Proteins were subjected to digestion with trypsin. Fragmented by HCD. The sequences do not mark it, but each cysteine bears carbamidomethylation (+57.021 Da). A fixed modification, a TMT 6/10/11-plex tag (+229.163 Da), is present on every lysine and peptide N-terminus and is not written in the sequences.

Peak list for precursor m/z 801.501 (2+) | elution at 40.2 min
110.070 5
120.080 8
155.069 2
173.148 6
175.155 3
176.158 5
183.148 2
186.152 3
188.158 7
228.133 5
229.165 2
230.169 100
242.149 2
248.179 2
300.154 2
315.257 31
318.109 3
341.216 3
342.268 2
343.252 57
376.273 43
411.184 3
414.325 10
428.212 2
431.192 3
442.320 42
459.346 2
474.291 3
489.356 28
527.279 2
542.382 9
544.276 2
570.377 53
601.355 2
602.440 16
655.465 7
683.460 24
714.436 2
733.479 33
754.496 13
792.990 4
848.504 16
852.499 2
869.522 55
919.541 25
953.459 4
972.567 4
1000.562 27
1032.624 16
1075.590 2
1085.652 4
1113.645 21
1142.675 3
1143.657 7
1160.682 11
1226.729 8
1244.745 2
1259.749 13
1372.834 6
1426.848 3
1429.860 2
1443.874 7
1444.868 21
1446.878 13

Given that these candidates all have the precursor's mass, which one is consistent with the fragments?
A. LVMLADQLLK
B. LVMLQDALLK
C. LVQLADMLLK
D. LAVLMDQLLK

The answer is C, LVQLADMLLK.

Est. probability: 99%
Peak identities:
| m/z | ion |
|---|---|
| 376.273 | y1+ |
| 489.356 | y2+ |
| 602.440 | y3+ |
| 733.479 | y4+ |
| 848.504 | y5+ |
| 919.541 | y6+ |
| 1032.624 | y7+ |
| 1160.682 | y8+ |
| 1259.749 | y9+ |
| 343.252 | b1+ |
| 442.320 | b2+ |
| 570.377 | b3+ |
| 683.460 | b4+ |
| 754.496 | b5+ |
| 869.522 | b6+ |
| 1000.562 | b7+ |
| 1113.645 | b8+ |
| 1226.729 | b9+ |
| 1142.675 | y8-H2O+ |
| 1143.657 | y8-NH3+ |
| 852.499 | b6-NH3+ |
| 315.257 | a1+ |
| 414.325 | a2+ |
| 542.382 | a3+ |
| 655.465 | a4+ |
| 972.567 | a7+ |
| 1085.652 | a8+ |
| 792.990 | parent-NH3++ |
| 228.133 | internal VQ |
| 242.149 | internal QL |
| 300.154 | internal LAD |
| 318.109 | internal ADM |
| 341.216 | internal VQL |
| 428.212 | internal QLAD |
| 431.192 | internal LADM |
| 230.169 | intact tag |